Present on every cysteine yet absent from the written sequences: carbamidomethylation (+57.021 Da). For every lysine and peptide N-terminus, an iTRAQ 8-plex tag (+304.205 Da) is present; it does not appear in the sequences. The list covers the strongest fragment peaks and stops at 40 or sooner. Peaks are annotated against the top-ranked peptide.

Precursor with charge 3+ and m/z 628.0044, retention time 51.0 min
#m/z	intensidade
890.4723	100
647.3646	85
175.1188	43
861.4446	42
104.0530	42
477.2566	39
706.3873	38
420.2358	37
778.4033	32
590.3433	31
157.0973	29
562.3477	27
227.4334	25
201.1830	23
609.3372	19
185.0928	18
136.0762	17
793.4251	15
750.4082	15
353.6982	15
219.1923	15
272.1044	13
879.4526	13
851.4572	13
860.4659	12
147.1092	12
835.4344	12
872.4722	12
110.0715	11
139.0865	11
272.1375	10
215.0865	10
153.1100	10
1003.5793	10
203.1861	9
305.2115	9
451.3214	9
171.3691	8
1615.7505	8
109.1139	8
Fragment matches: 175.12 -> y1 | 609.34 -> y5 | 706.39 -> y6 | 353.70 -> y6^2 | 793.43 -> y7 | 890.47 -> y8 | 420.24 -> b1 | 477.26 -> b2 | 590.34 -> b3 | 647.36 -> b4 | 778.40 -> b5 | 879.45 -> b6 | 872.47 -> y8-18 | 861.44 -> b6-18 | 562.35 -> a3 | 750.41 -> a5 | 851.46 -> a6 | 157.10 -> internal-PS-28 | 185.09 -> internal-PS | 104.05 -> immonium M | 305.21 -> intact tag
Top hit: DGLGMTLPSPSFTVR
Match confidence: confident
Molecular formula: C76[13C]7H136N21[15N]O25S; Cleavages seen: 11 of 14; Protein match: Histone lysine demethylase PHF8 (PHF8, A0A452DKR2); Position in protein: 131-145; Taxon: Capra hircus; Observed mass: 1880.991 Da; Residues the ladder does not order: S11-V14

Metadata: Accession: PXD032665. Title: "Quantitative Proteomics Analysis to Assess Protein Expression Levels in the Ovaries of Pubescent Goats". Taxon: Capra hircus. The sample: strain: Anhui white goat; material: ovary; itraq mix: prepubertal and pubertal ovaries. Cleavage enzyme: trypsin. The mass spectrometer was Q Exactive HF.